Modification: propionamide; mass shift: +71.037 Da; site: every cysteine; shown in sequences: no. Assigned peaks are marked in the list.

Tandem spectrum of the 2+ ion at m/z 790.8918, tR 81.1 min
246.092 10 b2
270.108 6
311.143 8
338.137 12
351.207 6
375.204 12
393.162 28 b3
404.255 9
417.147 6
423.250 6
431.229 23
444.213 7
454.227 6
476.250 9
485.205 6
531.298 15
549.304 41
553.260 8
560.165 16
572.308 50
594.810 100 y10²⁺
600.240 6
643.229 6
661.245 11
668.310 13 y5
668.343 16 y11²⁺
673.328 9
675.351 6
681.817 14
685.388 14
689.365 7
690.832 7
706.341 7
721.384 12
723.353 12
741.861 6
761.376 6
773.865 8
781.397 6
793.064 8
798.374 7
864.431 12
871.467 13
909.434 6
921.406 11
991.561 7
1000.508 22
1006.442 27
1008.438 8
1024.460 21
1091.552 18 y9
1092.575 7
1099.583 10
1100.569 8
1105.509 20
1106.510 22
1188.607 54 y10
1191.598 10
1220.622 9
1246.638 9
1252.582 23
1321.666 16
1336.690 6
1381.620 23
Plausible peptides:
1. NMFPPNLVEACFK - 90%
Precursor error: +10.3 ppm
Intensity explained: 26%
Backbone bonds with an ion: 4 of 12
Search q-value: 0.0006

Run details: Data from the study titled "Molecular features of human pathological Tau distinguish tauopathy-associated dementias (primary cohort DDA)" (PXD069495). Material from Homo sapiens was analysed. Conditions of this sample: material: cerebral cortex; clinical group: Alzheimer disease; extract: sarkosyl-insoluble fraction. The proteins underwent trypsin digestion. Acquired on timsTOF Pro.